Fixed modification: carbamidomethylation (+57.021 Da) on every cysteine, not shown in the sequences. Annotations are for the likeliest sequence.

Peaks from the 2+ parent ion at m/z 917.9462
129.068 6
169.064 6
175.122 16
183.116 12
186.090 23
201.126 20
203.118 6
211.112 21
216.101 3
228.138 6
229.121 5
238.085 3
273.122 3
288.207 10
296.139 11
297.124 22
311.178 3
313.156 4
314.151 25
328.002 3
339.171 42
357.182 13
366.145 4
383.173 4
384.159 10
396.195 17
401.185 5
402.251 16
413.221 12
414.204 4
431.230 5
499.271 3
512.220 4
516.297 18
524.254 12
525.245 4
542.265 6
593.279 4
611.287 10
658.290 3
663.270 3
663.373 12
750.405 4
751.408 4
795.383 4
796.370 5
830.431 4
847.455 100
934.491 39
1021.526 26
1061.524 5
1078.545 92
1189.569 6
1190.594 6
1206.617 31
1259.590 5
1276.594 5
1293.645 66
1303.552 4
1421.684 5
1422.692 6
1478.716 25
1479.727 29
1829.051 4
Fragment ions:
y1: 175.122
QG internal: 186.090
a2: 201.126
b2-18: 211.112
QS internal: 216.101
VQ internal: 228.138
b2: 229.121
GQS internal: 273.122
y2: 288.207
QGQ internal: 314.151
b3-18: 339.171
b3: 357.182
b4-18: 396.195
QGQS internal: 401.185
y3: 402.251
VQGQ internal: 413.221
b4: 414.204
y4-17: 499.271
y4: 516.297
b5-18: 524.254
b5: 542.265
b6-18: 611.287
y5: 663.373
y6: 750.405
y15-17^2+: 795.383
b8-18: 796.370
y7-17: 830.431
y7: 847.455
y8: 934.491
y9: 1021.526
y10-17: 1061.524
y10: 1078.545
y11-17: 1189.569
y12: 1293.645
y14: 1478.716
y14 M+1: 1479.727
Candidate: EVQGQSQGSSPSFNNLR
Confidence: 0.99
Molecular formula: C75H119N25O29
Precursor error: +9.4 ppm
Share of listed intensity explained: 79%
Bond coverage: 14 of 16
Precursor neutral mass: 1833.878 Da
Order not fixed by the main ion series: E1-V2, S6-Q7

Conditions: Taxonomy: Homo sapiens. Fragmentation by HCD.